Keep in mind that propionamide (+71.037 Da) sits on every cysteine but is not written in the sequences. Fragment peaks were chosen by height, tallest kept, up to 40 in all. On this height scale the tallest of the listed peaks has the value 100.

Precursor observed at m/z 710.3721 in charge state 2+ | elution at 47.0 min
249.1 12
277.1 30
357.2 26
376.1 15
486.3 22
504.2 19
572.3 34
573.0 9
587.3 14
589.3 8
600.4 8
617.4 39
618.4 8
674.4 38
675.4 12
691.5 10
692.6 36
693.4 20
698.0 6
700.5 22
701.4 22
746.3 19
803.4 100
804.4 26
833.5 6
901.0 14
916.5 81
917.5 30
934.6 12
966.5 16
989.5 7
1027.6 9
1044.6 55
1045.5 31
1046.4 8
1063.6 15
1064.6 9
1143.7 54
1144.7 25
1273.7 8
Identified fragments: 249.1 a2; 277.1 b2; 357.2 y3; 376.1 b3; 486.3 y4 or b4-H2O; 504.2 b4; 572.3 y10(2+); 587.3 y5; 589.3 a5; 600.4 b5-NH3; 617.4 b5; 618.4 b5 iso1; 674.4 y6; 675.4 y6 iso1; 746.3 b6; 803.4 y7; 804.4 y7 iso1; 833.5 b7; 916.5 y8; 917.5 y8 iso1; 934.6 b8; 1027.6 y9-NH3; 1044.6 y9; 1045.5 y9 iso1; 1063.6 b9; 1064.6 b9 iso1; 1143.7 y10; 1144.7 y10 iso1; 1273.7 b11
Call: FEVQIESTEPLK (99%)
Modified residues: none | Elemental formula: C64H102N14O22 | Calculated mass: 1418.7293 Da | Precursor error: +0.2 ppm | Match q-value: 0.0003

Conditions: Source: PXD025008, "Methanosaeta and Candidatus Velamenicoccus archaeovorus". Experimental condition: run type: fraction series; organism: Methanosaeta and Candidatus Velamenicoccus archaeovorus (enrichment culture); material: cells; medium: methanogenic medium with limonene as carbon source; fraction: gel slice 02. The enzyme used for digestion was trypsin. Fragmentation was carried out by CID, with LTQ Orbitrap Velos as the instrument. Fragment masses are of low resolution, good to about 0.5 m/z.